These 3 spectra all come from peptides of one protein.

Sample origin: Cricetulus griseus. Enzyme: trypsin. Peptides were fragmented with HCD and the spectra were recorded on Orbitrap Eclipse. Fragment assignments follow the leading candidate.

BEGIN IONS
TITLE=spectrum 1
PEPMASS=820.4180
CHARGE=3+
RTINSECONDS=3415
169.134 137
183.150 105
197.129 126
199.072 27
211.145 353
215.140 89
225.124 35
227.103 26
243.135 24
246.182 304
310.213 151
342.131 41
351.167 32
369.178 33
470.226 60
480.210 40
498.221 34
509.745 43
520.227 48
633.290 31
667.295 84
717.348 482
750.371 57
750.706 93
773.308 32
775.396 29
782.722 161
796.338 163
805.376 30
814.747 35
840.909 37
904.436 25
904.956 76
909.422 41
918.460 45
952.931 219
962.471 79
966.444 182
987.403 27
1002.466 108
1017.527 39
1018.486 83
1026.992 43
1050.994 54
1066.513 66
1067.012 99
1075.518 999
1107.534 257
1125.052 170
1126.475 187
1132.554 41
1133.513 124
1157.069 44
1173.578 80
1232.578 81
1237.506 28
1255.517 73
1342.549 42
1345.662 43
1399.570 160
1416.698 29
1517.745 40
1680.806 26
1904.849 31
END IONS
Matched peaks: 246.182 y2, 775.396 y6, 904.436 y7, 1018.486 y8, 509.745 y8++, 1133.513 y9, 1232.578 y10, 1345.662 y11, 1416.698 y12, 1517.745 y13, 1680.806 y14, 840.909 y14++, 904.956 y15++, 962.471 y16++, 1026.992 y17++, 1075.518 y18++, 717.348 y18+++, 1125.052 y19++, 1173.578 y20++, 782.722 y20+++, 211.145 b2, 310.213 b3, 1107.534 b19++, 1157.069 b20++, 750.371 y13-H2O++, 1066.513 y18-H2O++, 1067.012 y18-NH3++, 183.150 a2, 814.747 prec-NH3+++, 169.134 internal PV-CO, 197.129 internal PV, 227.103 internal PE, 342.131 internal PED, 470.226 internal PEDK, 633.290 internal PEDKY
Suggested sequence: IPVPEDKYTALVDNEEREDVK, near certain, 99%
Probable second peptide in the scan: ELGSEC[Carbamidomethyl]GIEFDEEK [z=2] - 243.135 b2, 520.227 y4, 667.295 y5, 796.338 y6, 909.422 y7, 966.444 y8, 1126.475 y9, 1237.506 b11, 1255.517 y10, 1342.549 y11, 1399.570 y12

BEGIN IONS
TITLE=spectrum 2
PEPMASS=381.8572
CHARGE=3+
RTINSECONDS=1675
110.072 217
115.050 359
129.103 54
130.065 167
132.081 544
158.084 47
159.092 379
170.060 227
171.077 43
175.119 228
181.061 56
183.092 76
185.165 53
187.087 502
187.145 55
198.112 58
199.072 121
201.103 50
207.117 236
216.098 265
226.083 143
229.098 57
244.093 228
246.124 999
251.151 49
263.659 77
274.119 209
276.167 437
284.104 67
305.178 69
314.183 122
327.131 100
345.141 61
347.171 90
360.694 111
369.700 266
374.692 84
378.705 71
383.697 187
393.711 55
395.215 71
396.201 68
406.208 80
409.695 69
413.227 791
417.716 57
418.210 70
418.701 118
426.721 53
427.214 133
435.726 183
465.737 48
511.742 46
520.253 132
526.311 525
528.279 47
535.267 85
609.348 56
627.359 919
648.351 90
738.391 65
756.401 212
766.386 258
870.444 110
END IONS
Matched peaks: 175.119 y1, 276.167 y2, 413.227 y3, 207.117 y3++, 526.311 y4, 263.659 y4++, 627.359 y5, 314.183 y5++, 756.401 y6, 378.705 y6++, 870.444 y7, 435.726 y7++, 274.119 b2, 395.215 y3-H2O, 396.201 y3-NH3, 198.112 y3-H2O++, 609.348 y5-H2O, 305.178 y5-H2O++, 738.391 y6-H2O, 369.700 y6-H2O++, 426.721 y7-H2O++, 427.214 y7-NH3++, 520.253 y8-NH3++, 246.124 a2, 216.098 internal NE-CO, 226.083 internal NE-H2O, 244.093 internal NE, 251.151 internal LH, 327.131 internal NET-H2O, 345.141 internal NET, 110.072 immonium H, 159.092 immonium W
Suggested sequence: SWNETLHTR, near certain, 99%

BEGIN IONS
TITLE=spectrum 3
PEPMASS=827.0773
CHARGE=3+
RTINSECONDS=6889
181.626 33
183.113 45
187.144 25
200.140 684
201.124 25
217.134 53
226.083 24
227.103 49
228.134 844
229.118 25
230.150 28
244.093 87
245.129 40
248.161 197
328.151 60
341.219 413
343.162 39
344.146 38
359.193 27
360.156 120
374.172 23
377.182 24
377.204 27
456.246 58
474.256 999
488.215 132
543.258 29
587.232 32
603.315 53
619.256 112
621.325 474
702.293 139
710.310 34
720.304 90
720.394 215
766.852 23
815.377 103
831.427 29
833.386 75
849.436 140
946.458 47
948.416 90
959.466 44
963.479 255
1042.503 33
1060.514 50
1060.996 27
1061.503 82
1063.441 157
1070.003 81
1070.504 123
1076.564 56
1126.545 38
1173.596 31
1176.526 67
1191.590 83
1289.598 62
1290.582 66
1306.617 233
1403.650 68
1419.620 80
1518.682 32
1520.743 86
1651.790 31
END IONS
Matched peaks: 248.161 y2, 377.204 y3, 474.256 y4, 621.325 y5, 720.394 y6, 849.436 y7, 963.479 y8, 1076.564 y9, 1191.590 y10, 1306.617 y11, 1520.743 y13, 1651.790 y14, 1070.003 y18++, 1126.545 y19++, 228.134 b2, 341.219 b3, 959.466 b8, 1060.514 b9, 1173.596 b10, 1403.650 b12, 230.150 y2-H2O, 359.193 y3-H2O, 456.246 y4-H2O, 229.118 y4-NH3++, 603.315 y5-H2O, 831.427 y7-H2O, 946.458 y8-NH3, 1289.598 y11-NH3, 1060.996 y18-H2O++, 1042.503 b9-H2O, 200.140 a2, 217.134 internal PF-CO, 227.103 internal PE, 244.093 internal DQ, 245.129 internal PF, 328.151 internal PET, 343.162 internal DLN, 344.146 internal IDD, 360.156 internal PFD, 374.172 internal FPE, 488.215 internal PFDQ, 619.256 internal PFDQM, 720.304 internal PFDQMT, 1070.504 y18++ isotope
Suggested sequence: NIIPFDQMTIDDLNEVFPETK, near certain, 99%

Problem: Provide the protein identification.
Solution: ATP synthase peripheral stalk subunit d, mitochondrial (Atp5pd, G3GTF9).

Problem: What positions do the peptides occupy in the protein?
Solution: SWNETLHTR (33-41), IPVPEDKYTALVDNEEREDVK (79-99), NIIPFDQMTIDDLNEVFPETK (124-144).

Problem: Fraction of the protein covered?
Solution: 51 of its 161 residues (32%).